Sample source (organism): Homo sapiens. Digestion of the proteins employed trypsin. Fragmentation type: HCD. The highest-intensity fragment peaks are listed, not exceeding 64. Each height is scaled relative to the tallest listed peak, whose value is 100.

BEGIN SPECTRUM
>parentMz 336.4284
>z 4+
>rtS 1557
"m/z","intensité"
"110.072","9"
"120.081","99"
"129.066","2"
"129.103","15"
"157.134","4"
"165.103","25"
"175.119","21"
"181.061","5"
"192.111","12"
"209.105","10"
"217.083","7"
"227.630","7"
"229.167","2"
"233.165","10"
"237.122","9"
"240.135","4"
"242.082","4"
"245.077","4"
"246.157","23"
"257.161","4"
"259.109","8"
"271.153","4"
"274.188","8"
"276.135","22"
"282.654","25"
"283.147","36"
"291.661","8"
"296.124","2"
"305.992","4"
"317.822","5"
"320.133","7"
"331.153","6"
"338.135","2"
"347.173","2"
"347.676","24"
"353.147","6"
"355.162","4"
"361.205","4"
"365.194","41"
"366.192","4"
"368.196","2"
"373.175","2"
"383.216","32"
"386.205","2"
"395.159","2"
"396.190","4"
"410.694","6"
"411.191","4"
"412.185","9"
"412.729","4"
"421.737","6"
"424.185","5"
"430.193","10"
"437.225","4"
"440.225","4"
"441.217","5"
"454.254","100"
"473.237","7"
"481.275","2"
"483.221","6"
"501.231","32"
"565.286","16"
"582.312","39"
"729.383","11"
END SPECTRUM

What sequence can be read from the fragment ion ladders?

In neutral form, the 4+ precursor at m/z 336.4284 has a mass of 1341.684 Da.

Beginning at water plus a proton (19.018), read the y ions from the C-terminus:
y1 175.119: +156.101 = R
y2 246.157: +71.038 = A
y3 383.216: +137.059 = H
y4 454.254: +71.038 = A
y5 582.312: +128.058 = Q
y6 729.383: +147.071 = F
Spacing between the final y ion and MH+: 613.31 = unidentified residues

Reading from the N-terminal end, the b series starts at a proton (1.007):
b2 245.077: +244.070 = possibly D + E, or M(+15.99) + P (order not shown)
b3 373.175: +128.098 = K
b4 430.193: +57.018 = G
b5 501.231: +71.038 = A

Between the cleavages of b 501.231 and y 729.383, by the precursor mass: 113.09 = L/I

Reading, N- to C-terminus: <244.070>KGALFQAHAR (unresolved stretches are given as masses). Each L may be isoleucine.

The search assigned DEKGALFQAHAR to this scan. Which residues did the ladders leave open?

244.070 = DE (calculated 244.070)
Its calculated mass is 1341.679 Da, and the precursor gives 1341.684.

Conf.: 99%
Fragment ions: y1 175.119; y2 246.157; y3 383.216; y3(2+) 192.111; y4 454.254; y4(2+) 227.630; y5 582.312; y5(2+) 291.661; y6 729.383; y6(2+) 365.194; y7(2+) 421.737; b2 245.077; b3 373.175; b4 430.193; b5 501.231; y3-17 366.192; y4-17 437.225; y5-17 565.286; y5-17(2+) 283.147; b3-18 355.162; b4-18 412.185; b5-18 483.221; a2 217.083; a5 473.237; internal GA 129.066; internal AH 209.105; internal KGA 257.161; internal FQ 276.135; internal FQA 347.173; internal EKGA 386.205; immonium H 110.072; immonium F 120.081